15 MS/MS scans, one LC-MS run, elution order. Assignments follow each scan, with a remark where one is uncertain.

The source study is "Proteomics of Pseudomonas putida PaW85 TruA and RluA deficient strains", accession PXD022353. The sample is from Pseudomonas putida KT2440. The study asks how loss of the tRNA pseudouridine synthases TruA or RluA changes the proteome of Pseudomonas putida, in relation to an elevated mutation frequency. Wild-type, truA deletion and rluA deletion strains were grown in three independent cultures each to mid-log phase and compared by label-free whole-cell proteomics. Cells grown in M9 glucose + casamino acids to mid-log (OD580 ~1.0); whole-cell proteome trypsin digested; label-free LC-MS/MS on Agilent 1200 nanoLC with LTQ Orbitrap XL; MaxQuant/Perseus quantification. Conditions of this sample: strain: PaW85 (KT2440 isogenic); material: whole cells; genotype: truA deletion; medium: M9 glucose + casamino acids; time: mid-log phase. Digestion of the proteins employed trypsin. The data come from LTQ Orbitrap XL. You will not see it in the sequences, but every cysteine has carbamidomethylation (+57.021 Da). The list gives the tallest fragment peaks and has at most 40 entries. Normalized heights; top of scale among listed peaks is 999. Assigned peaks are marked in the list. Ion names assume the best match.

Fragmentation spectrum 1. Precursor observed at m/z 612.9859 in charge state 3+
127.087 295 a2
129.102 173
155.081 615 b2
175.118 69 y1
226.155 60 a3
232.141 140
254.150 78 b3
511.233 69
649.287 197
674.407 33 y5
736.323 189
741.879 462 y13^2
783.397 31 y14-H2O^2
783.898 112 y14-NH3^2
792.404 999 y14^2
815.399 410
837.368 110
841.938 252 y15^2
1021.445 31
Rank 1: GPVTGNNISHAN(+0.98)NKTRR (confidence 0.30) / GPVTGNN(+0.98)ISHANNKTRR (confidence 0.20) / GPVTGNNISHANN(+0.98)KTRR (confidence 0.20) / GPVTGN(+0.98)NISHANNKTRR (confidence 0.20)
Organism: Pseudomonas putida

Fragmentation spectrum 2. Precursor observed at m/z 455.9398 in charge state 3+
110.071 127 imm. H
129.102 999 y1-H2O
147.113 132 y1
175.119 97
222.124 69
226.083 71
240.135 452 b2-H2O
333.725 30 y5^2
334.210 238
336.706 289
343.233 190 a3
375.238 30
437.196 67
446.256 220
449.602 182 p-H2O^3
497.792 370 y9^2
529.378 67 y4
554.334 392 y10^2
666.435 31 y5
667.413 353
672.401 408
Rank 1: EKLGAAEHLIRK with an M+1 precursor (confidence 0.90)
Organism: Pseudomonas putida; Order taken from the database: E1-K2, G4-E7, L9-R11

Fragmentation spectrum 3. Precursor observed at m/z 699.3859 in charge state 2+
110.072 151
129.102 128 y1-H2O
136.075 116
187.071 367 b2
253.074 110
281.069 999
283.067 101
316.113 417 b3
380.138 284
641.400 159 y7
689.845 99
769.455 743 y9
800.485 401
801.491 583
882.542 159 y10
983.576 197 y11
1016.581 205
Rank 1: GEEVTIGAPVVAGAK (confidence 0.90)
Mass error: +0.8 ppm; Organism: Pseudomonas putida; Order taken from the database: G1-E2, G7-A8, P9-K15

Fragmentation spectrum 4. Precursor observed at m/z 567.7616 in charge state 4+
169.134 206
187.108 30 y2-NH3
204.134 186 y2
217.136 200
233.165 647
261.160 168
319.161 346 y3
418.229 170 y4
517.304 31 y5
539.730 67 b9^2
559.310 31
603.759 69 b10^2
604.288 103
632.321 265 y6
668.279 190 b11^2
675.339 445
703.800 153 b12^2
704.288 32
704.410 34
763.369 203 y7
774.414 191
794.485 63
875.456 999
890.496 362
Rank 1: AKYHGYDNEQEAVMDVVN(+0.98)GK (confidence 0.99)
Mass error: +0.4 ppm; Organism: Pseudomonas putida; Order taken from the database: A1-E9, G19-K20

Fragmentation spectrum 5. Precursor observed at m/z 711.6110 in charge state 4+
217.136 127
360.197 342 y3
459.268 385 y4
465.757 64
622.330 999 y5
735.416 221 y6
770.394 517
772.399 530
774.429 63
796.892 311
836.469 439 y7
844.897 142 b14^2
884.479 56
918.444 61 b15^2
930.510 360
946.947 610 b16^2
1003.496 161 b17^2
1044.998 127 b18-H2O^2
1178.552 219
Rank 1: QREVETVEFNRDQGFGITLYVGQR with an M+2 precursor (confidence 0.90)
Organism: Pseudomonas putida; Order taken from the database: Q1-G14, G22-R24

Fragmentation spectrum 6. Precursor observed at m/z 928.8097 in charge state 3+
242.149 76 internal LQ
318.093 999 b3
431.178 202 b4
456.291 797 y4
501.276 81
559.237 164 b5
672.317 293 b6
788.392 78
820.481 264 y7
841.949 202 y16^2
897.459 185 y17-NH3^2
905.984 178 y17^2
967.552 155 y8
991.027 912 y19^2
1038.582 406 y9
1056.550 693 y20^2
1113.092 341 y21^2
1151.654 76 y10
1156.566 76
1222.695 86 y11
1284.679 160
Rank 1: SDDLQLMGLQSSNTAALAFHQVPLAR with an M+1 precursor (confidence 0.99)
Organism: Pseudomonas putida; Order taken from the database: S1-D3, G8-L9, S11-A15, H20-V22, P23-R26

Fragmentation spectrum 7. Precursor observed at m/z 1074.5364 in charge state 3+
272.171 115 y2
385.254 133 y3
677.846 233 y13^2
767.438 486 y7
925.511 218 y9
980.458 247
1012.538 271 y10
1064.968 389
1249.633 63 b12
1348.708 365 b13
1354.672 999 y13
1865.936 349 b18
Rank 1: ILEAVGDSHVDLVISDMAPNMSGTPAVDIPR with an M+2 precursor (confidence 0.90)
Organism: Pseudomonas putida; Order taken from the database: I1-L12, I14-A18, P19-M21, G23-T24, P25-D28, P30-R31

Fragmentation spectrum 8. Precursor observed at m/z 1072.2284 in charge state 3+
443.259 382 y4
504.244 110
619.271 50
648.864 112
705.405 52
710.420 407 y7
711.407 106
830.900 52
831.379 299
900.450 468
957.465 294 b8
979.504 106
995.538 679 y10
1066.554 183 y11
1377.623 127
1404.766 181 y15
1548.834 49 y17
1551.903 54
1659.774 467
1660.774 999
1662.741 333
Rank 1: WQITEGLEPGDQVIVGSPAGLAPGMPVAPAQK with an M+1 precursor (confidence 0.60)

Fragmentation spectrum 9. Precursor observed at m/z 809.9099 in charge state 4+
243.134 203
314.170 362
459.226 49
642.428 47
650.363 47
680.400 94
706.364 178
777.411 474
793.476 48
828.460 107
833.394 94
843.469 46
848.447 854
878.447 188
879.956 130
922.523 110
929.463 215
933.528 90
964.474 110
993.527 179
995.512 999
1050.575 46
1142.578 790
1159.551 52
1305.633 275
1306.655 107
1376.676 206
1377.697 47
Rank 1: not identified

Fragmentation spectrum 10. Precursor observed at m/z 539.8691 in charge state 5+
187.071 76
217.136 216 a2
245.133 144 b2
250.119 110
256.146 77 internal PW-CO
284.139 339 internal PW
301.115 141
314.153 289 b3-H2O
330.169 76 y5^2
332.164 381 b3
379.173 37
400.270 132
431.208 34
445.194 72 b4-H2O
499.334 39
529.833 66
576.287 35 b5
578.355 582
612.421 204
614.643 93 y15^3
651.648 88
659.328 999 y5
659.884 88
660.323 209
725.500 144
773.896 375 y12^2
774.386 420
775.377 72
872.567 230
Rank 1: MLSMLFETGHPWLTFKDPCNLR with an M+2 precursor (confidence 0.90)
Organism: Pseudomonas putida; Order taken from the database: M1-L2, M4-L5, F6-E7, T8-H10, P11-D17, P18-R22

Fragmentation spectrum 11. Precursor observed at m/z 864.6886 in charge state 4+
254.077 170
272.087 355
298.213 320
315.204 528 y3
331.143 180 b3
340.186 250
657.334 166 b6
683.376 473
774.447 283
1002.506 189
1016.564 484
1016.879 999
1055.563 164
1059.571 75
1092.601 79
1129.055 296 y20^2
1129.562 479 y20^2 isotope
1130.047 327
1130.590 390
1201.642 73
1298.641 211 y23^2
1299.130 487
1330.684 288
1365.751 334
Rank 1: CGIIVNVTPLEPEWEGHVTLEFSNTTTLPAK with an M+3 precursor (confidence 0.40) / CGIIVNVTPLEPEWEGHVTLEFSN(+0.98)TTTLPAK with an M+2 precursor (confidence 0.15) / CGIIVN(+0.98)VTPLEPEWEGHVTLEFSNTTTLPAK with an M+2 precursor (confidence 0.05)

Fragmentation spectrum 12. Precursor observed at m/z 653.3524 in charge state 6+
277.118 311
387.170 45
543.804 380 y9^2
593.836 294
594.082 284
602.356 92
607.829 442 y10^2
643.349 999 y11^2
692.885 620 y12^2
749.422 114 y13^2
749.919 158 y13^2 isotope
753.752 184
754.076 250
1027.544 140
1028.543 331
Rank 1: QM(+15.99)GVPVHINIEEIRKPELDAMLVAQSVAQQLERR with an M+1 precursor (confidence 0.30) / QMGVPVHINIEEIRKPELDAM(+15.99)LVAQSVAQQLERR with an M+1 precursor (confidence 0.25)

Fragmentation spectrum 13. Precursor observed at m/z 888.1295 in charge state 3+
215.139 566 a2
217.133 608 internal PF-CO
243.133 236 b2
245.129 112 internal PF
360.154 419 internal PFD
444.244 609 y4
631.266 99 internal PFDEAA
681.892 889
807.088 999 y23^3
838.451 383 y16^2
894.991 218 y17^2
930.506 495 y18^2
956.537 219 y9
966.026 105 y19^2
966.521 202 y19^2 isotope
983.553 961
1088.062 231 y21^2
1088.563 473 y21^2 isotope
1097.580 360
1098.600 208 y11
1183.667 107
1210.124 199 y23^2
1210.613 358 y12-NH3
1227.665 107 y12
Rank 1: IEPFDEAALTAYLEAAGVKVEPAEK with an M+1 precursor (confidence 0.90)
Organism: Pseudomonas putida; Order taken from the database: I1-E2, P3-F4, D5-E6, T10-L13, G17-E21, P22-K25

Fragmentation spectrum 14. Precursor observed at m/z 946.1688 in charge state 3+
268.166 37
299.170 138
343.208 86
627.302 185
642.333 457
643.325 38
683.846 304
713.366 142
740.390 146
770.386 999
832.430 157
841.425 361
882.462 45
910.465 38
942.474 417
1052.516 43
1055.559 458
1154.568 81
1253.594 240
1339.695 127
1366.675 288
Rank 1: none found

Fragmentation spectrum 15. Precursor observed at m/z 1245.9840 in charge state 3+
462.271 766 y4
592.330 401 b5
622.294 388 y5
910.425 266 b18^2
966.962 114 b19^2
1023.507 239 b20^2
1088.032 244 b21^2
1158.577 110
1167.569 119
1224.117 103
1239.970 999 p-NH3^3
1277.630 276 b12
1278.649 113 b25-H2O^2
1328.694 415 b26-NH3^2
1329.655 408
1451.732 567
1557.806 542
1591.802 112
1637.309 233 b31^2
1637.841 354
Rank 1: RGIHQPAPSFADQAGGNDLLETGIKVIDLVCPFAK with an M+1 precursor (confidence 0.60)